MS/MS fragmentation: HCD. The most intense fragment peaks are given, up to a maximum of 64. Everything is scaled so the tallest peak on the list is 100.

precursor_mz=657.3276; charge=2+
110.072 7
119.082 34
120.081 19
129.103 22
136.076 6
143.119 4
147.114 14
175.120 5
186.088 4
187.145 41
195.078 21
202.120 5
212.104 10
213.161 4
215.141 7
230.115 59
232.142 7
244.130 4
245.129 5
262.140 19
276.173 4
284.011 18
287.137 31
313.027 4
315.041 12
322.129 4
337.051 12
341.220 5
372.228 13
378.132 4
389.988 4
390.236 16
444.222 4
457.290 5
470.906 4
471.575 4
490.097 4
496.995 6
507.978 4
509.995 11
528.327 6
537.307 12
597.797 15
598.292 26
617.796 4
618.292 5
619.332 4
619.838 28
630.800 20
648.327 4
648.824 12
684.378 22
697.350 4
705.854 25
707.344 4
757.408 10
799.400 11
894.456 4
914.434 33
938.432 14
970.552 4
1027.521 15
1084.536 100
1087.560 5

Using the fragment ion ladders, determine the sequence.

With a charge of 2+, the precursor at m/z 657.3276 amounts to 1312.641 Da as a neutral molecule.

Stepping through the y ions from the C-terminus, beginning from water plus a proton (19.018):
y1 147.114: +128.096 = K
y2 262.140: +115.026 = D
y3 390.236: +128.096 = K
y4 537.307: +147.071 = F
y5 684.378: +147.071 = F
y6 799.400: +115.022 = D
y7 914.434: +115.034 = D
y8 1027.521: +113.087 = L/I
y9 1084.536: +57.015 = G
What remains between the final y ion and the whole peptide (MH+)? 229.11 = a gap consistent with Q + T

The b ladder begins at 1.007 (a proton) and is read from the N-terminus:
b2 230.115: +229.108 = a gap consistent with Q + T
b3 287.137: +57.022 = G

These steps get as far as (229.108 Da)GLDDFFKDK, leaving the gaps open. L = Leu or Ile.

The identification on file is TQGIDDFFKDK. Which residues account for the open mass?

229.108 = TQ (calculated 229.106)
Total: 1312.630 Da calculated, 1312.641 Da from the precursor.

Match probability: 0.99
Annotated peaks: y(1) 147.114 | y(2) 262.140 | y(3) 390.236 | y(4) 537.307 | y(5) 684.378 | y(6) 799.400 | y(7) 914.434 | y(8) 1027.521 | y(9) 1084.536 | b(2) 230.115 | b(3) 287.137 | y(1)-H2O 129.103 | y(2)-H2O 244.130 | y(3)-H2O 372.228 | y(10)-H2O++ 597.797 | y(10)-NH3++ 598.292 | b(2)-H2O 212.104 | a(2) 202.120 | p-H2O++ 648.327 | p-NH3++ 648.824 | internal-QG 186.088 | internal-FK 276.173 | internal-DDF 378.132 | Imm-F 120.081